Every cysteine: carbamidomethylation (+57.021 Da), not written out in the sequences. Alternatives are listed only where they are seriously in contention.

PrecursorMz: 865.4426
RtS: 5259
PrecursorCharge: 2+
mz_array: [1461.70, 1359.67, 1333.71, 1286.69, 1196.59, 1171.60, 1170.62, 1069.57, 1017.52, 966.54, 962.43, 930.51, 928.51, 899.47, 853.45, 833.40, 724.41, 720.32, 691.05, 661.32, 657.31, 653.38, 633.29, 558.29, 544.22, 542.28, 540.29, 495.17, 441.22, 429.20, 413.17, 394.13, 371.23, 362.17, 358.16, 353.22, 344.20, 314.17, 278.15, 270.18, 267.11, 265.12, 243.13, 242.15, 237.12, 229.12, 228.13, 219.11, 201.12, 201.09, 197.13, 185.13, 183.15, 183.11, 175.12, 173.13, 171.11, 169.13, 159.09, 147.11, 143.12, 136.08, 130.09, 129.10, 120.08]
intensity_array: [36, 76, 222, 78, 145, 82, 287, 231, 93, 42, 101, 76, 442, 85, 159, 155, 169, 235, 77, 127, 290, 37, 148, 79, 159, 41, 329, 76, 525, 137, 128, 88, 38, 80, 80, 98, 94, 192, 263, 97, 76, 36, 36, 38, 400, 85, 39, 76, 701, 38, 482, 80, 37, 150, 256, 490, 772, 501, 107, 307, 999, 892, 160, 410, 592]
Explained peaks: 147.11 y1, 278.15 y2, 441.22 y3, 540.29 y4, 653.38 y5, 724.41 y6, 853.45 y7, 966.54 y8, 1196.59 y10, 1359.67 y11, 171.11 b2, 270.18 b3, 371.23 b4, 129.10 y1-H2O, 130.09 y1-NH3, 353.22 b4-H2O, 143.12 a2, 314.17 internal LEA, 358.16 internal DLE, 394.13 internal YDD, 429.20 internal DLEA, 495.17 internal TYDD, 136.08 imm. Y
Top candidate: GIVTYDDLEALVYMK
Assignment confidence: firm, 99%
Alternative assignments: nothing close
Molecular formula: C79H124N16O25S; Monoisotopic mass: 1728.8644 Da; Error: +3.6 ppm; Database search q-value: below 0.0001; Precursor neutral mass: 1728.871 Da

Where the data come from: The sample was prepared from Arabidopsis thaliana. Recorded for this sample: strain: Col-0; material: roots; treatment: naphthyl acetic acid; dose: 5 µM; time: 3 days after treatment (17 days growth); medium: 0.3x Murashige and Skoog, 1% sucrose, liquid; extract: anti-GFP co-immunoprecipitation of crosslinked microsomes. The proteins had been digested by trypsin. The experiment used Q Exactive as its mass spectrometer.